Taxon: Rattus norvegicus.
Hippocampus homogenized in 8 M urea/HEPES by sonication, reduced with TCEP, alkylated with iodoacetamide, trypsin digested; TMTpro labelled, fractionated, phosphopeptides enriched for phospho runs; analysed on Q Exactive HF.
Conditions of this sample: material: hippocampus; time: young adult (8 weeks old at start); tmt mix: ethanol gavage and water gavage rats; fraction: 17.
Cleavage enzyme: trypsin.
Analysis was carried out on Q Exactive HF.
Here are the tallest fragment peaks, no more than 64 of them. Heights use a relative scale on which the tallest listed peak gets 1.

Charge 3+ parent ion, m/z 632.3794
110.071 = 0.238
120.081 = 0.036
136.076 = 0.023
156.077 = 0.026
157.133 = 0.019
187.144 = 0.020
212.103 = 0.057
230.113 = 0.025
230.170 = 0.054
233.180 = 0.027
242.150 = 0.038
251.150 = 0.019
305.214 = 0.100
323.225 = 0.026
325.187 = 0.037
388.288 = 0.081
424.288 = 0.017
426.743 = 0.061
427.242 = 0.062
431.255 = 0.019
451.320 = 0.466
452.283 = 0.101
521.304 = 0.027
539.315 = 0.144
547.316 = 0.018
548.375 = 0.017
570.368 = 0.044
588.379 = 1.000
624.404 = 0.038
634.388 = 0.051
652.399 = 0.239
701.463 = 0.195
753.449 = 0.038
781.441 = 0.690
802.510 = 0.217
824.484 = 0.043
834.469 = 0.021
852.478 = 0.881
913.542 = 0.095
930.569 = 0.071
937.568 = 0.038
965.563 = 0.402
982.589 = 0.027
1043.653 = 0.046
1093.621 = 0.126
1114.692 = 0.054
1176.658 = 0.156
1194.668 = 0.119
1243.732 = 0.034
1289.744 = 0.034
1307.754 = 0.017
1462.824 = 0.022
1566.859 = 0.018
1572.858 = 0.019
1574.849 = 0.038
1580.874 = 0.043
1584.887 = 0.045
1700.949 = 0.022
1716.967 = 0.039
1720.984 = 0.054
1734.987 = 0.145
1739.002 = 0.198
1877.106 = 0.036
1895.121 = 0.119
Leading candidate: (+304.21)-FSLEALQTIHK(+304.21)
P(correct): 0.99
Runners-up: n/a
Calculated mass: 1894.1173 Da | Mass error: -0.5 ppm | Backbone bonds with an ion: 10 of 10 | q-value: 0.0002 | Protein: Stromal interaction molecule 2 (Stim2, A0A8I6A6S4) | Residues: 133-143 | Order taken from the database: none
Identified fragments:
110.071 = 0.238 = H immonium
120.081 = 0.036 = F immonium
136.076 = 0.023 = n/a
156.077 = 0.026 = n/a
157.133 = 0.019 = n/a
187.144 = 0.020 = n/a
212.103 = 0.057 = int(QT-18)
230.113 = 0.025 = int(QT)
230.170 = 0.054 = n/a
233.180 = 0.027 = n/a
242.150 = 0.038 = int(LQ)
251.150 = 0.019 = int(IH)
305.214 = 0.100 = whole tag
323.225 = 0.026 = n/a
325.187 = 0.037 = n/a
388.288 = 0.081 = n/a
424.288 = 0.017 = a1
426.743 = 0.061 = n/a
427.242 = 0.062 = n/a
431.255 = 0.019 = n/a
451.320 = 0.466 = y1
452.283 = 0.101 = b1
521.304 = 0.027 = b2-18
539.315 = 0.144 = b2
547.316 = 0.018 = n/a
548.375 = 0.017 = n/a
570.368 = 0.044 = y2-18
588.379 = 1.000 = y2
624.404 = 0.038 = a3
634.388 = 0.051 = b3-18
652.399 = 0.239 = b3
701.463 = 0.195 = y3
753.449 = 0.038 = a4
781.441 = 0.690 = b4
802.510 = 0.217 = y4
824.484 = 0.043 = a5
834.469 = 0.021 = b5-18
852.478 = 0.881 = b5
913.542 = 0.095 = y5-17
930.569 = 0.071 = y5
937.568 = 0.038 = a6
965.563 = 0.402 = b6
982.589 = 0.027 = n/a
1043.653 = 0.046 = y6
1093.621 = 0.126 = b7
1114.692 = 0.054 = y7
1176.658 = 0.156 = b8-18
1194.668 = 0.119 = b8
1243.732 = 0.034 = y8
1289.744 = 0.034 = b9-18
1307.754 = 0.017 = b9
1462.824 = 0.022 = n/a
1566.859 = 0.018 = n/a
1572.858 = 0.019 = n/a
1574.849 = 0.038 = n/a
1580.874 = 0.043 = n/a
1584.887 = 0.045 = n/a
1700.949 = 0.022 = n/a
1716.967 = 0.039 = n/a
1720.984 = 0.054 = n/a
1734.987 = 0.145 = n/a
1739.002 = 0.198 = n/a
1877.106 = 0.036 = n/a
1895.121 = 0.119 = prec